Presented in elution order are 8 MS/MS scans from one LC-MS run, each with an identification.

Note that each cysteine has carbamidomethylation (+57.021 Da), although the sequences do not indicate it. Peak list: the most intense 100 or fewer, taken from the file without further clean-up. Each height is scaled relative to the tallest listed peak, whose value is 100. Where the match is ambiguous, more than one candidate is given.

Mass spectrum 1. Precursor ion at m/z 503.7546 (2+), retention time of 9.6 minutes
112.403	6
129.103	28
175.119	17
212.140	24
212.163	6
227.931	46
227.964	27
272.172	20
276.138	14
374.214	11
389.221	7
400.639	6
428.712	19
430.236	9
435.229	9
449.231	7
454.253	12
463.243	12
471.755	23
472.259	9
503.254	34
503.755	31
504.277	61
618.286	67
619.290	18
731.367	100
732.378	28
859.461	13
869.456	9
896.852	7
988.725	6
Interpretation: M[Oxidation]KLDEAQR [0.99]
Modified residues: oxidation on M1
Calculated mass: 1005.4913 Da
Matched intensity: 50%
Residues the ladder does not order: D4-E5, A6-Q7
Annotated peaks: y1 at 175.119; y3 at 374.214; y5 at 618.286; y6 at 731.367; y7 at 859.461; y7 2+ at 430.236; b2 at 276.138; b3 at 389.221; b2-CH4SO at 212.140; precursor-CH4SO 2+ at 471.755; precursor 2+ at 503.755; precursor-CH4SO 2+ isotope at 472.259; y5 isotope at 619.290

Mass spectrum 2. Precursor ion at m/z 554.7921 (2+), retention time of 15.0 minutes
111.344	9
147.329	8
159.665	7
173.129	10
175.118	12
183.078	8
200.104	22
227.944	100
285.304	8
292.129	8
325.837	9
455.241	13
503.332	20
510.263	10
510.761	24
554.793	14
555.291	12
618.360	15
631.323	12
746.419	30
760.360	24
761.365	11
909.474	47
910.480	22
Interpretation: AQYQDKLSR [0.99]
Modified residues: none
Calculated mass: 1107.5673 Da
Matched intensity: 54%
Residues the ladder does not order: A1-Q2, K6-S8
Annotated peaks: y1 at 175.118; y4 at 503.332; y5 at 618.360; y6 at 746.419; y7 at 909.474; y7 2+ at 455.241; b2 at 200.104; y8-NH3 2+ at 510.761; b2-NH3 at 183.078; precursor 2+ at 554.793; QY internal at 292.129; precursor 2+ isotope at 555.291; y7 isotope at 910.480

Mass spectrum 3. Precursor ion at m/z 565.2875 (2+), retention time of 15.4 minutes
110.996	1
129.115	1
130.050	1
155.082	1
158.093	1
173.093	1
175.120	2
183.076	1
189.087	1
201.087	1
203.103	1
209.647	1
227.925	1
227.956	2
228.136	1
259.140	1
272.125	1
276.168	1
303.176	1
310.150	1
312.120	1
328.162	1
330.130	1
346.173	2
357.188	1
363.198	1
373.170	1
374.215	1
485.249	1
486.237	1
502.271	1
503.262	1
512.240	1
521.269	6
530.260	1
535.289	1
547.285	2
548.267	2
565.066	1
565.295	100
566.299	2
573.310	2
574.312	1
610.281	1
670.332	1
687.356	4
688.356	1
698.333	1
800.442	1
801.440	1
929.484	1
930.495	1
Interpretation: EAELNAQAQR [0.99]
Modified residues: none
Calculated mass: 1128.5523 Da
Matched intensity: 14%
Residues the ladder does not order: E1-A2
Annotated peaks: y1 at 175.120; y2 at 303.176; y3 at 374.215; y4 at 502.271; y5 at 573.310; y6 at 687.356; y7 at 800.442; y8 at 929.484; b2 at 201.087; b3 at 330.130; y1-NH3 at 158.093; y3-NH3 at 357.188; y4-NH3 at 485.249; y6-NH3 at 670.332; b2-H2O at 183.076; b3-H2O at 312.120; b6-H2O at 610.281; a2 at 173.093; LN internal at 228.136; QAQ internal at 328.162; R immonium at 129.115; y5 isotope at 574.312; y6 isotope at 688.356; y7 isotope at 801.440; y8 isotope at 930.495

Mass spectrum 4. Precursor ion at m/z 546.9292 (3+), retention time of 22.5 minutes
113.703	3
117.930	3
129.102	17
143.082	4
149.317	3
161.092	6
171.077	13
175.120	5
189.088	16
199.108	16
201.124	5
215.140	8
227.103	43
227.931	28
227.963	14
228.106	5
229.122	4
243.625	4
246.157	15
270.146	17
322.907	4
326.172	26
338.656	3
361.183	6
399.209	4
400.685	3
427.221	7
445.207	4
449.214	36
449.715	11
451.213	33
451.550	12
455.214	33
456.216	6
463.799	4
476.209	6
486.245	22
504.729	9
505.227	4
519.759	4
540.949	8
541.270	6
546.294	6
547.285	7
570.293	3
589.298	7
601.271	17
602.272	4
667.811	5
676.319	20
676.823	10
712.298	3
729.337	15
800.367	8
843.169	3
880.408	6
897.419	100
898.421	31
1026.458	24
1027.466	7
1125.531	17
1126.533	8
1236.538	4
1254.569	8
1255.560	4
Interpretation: TSVPEVEPAQDSHSR [0.99]
Modified residues: none
Calculated mass: 1637.7645 Da
Matched intensity: 75%
Residues the ladder does not order: T1-S2, H13-S14
Annotated peaks: y1 at 175.120; y3 at 399.209; y4 at 486.245; y4 2+ at 243.625; y5 at 601.271; y6 at 729.337; y7 at 800.367; y7 2+ at 400.685; y8 at 897.419; y8 2+ at 449.214; y9 at 1026.458; y10 at 1125.531; y11 at 1254.569; y12 2+ at 676.319; y12 3+ at 451.213; b2 at 189.088; y6-NH3 at 712.298; y9-H2O 2+ at 504.729; y12-NH3 2+ at 667.811; b2-H2O at 171.077; b3-H2O at 270.146; a2 at 161.092; PE-CO internal at 199.108; PE internal at 227.103; VPE internal at 326.172; PEVE internal at 455.214; PE internal isotope at 228.106; y8 2+ isotope at 449.715; y12 3+ isotope at 451.550; PEVE internal isotope at 456.216; y9-H2O 2+ isotope at 505.227; y5 isotope at 602.272; y12 2+ isotope at 676.823; y8 isotope at 898.421; y9 isotope at 1027.466; y10 isotope at 1126.533

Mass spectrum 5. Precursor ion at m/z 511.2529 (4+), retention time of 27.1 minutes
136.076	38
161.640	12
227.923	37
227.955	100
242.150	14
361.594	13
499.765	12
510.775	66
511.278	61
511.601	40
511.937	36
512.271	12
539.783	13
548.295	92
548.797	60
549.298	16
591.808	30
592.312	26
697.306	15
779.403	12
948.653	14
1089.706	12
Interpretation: LQEDPNYSPQRFPSAHR [0.90]
Modified residues: none
Calculated mass: 2040.9766 Da
Matched intensity: 43%
Residues the ladder does not order: L1-Q2, E3-N6, Q10-R17
Annotated peaks: y8 2+ at 499.765; y9 2+ at 548.295; y10 2+ at 591.808; b2 at 242.150; b6 at 697.306; y9-NH3 2+ at 539.783; Y immonium at 136.076; y9 2+ isotope at 548.797; y9 2+ 2nd isotope at 549.298; y10 2+ isotope at 592.312

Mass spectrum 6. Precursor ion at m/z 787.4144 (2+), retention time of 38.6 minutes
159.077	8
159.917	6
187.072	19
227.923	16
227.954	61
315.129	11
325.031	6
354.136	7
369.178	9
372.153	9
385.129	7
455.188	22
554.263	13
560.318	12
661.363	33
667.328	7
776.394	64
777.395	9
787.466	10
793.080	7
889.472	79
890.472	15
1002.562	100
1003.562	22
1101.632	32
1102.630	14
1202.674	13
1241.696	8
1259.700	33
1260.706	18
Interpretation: DAQGTVLLDTTGQVR [0.99]
Modified residues: none
Calculated mass: 1572.8107 Da
Matched intensity: 80%
Residues the ladder does not order: D1-A2, T11-R15
Annotated peaks: y5 at 560.318; y6 at 661.363; y7 at 776.394; y8 at 889.472; y9 at 1002.562; y10 at 1101.632; y11 at 1202.674; y12 at 1259.700; b2 at 187.072; b3 at 315.129; b4 at 372.153; y12-H2O at 1241.696; b5-H2O at 455.188; b6-H2O at 554.263; a2 at 159.077; y7 isotope at 777.395; y8 isotope at 890.472; y9 isotope at 1003.562; y10 isotope at 1102.630; y12 isotope at 1260.706

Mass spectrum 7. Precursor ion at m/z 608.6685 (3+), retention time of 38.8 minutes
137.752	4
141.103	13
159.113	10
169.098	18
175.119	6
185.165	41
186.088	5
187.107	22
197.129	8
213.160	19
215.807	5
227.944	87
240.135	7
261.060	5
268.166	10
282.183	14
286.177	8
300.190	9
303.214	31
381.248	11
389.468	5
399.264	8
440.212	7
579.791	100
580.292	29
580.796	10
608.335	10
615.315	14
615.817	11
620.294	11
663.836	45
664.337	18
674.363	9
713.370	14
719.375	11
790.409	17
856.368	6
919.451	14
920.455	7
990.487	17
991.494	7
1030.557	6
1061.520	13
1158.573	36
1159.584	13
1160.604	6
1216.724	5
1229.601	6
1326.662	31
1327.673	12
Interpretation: LVSVVPAPAAEAVDSDKR [0.99]
Modified residues: none
Calculated mass: 1822.9789 Da
Matched intensity: 82%
Residues the ladder does not order: L1-V2, D14-D16
Annotated peaks: y1 at 175.119; y2 at 303.214; y5 at 620.294; y6 at 719.375; y7 at 790.409; y8 at 919.451; y9 at 990.487; y10 at 1061.520; y11 at 1158.573; y11 2+ at 579.791; y12 at 1229.601; y12 2+ at 615.315; y13 at 1326.662; y13 2+ at 663.836; y14 2+ at 713.370; b2 at 213.160; b3 at 300.190; b4 at 399.264; b3-H2O at 282.183; b4-H2O at 381.248; a2 at 185.165; PA-CO internal at 141.103; VS-CO internal at 159.113; PA internal at 169.098; VS internal at 187.107; VP internal at 197.129; APA internal at 240.135; VPA internal at 268.166; VSV internal at 286.177; PAAEA internal at 440.212; y11 2+ isotope at 580.292; y11 2+ 2nd isotope at 580.796; y12 2+ isotope at 615.817; y13 2+ isotope at 664.337; y8 isotope at 920.455; y9 isotope at 991.494; y11 isotope at 1159.584; y13 isotope at 1327.673

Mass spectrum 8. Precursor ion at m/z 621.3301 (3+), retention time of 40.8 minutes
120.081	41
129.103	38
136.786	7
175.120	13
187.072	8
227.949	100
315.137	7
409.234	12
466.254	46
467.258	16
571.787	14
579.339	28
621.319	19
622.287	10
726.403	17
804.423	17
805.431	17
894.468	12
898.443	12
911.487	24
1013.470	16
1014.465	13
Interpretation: KVVYENAFGQFIGPHR [0.90]
Modified residues: none
Calculated mass: 1860.9635 Da
Matched intensity: 50%
Residues the ladder does not order: K1-A7, G9-Q10, P14-H15
Annotated peaks: y1 at 175.120; y3 at 409.234; y4 at 466.254; y5 at 579.339; y6 at 726.403; y8 at 911.487; b7 at 804.423; y8-NH3 at 894.468; F immonium at 120.081; y4 isotope at 467.258; b7 isotope at 805.431

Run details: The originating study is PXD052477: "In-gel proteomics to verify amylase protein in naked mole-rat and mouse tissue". The study covers Mus musculus and Heterocephalus glaber. Conditions of this sample: extract: in-gel tryptic digest. Cleavage enzyme: trypsin. The mass spectrometer used was Orbitrap Exploris 480, with HCD as the fragmentation method.